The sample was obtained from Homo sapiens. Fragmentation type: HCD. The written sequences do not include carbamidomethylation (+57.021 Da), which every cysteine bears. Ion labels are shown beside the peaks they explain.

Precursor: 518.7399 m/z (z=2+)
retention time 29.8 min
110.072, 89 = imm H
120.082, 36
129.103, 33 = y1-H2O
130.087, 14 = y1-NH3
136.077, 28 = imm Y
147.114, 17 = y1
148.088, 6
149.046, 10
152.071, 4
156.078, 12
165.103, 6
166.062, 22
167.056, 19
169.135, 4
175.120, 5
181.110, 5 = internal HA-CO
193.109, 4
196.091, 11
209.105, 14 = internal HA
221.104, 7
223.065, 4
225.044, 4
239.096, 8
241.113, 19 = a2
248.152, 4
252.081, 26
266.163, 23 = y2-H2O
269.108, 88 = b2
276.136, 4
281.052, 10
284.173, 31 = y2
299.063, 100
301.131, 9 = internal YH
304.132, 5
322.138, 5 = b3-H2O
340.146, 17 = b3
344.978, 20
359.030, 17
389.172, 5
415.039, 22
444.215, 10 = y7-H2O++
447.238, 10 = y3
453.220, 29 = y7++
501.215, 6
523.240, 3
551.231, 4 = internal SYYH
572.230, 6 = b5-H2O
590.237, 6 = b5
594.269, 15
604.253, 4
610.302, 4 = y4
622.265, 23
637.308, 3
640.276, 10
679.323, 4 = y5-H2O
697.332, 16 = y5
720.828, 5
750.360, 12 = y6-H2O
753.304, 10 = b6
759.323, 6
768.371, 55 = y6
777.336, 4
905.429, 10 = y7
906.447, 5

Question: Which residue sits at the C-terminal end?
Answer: Lysine, K.

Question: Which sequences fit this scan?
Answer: MHASYYHK
Estimated confidence: near certain, 99%
Close rivals: none found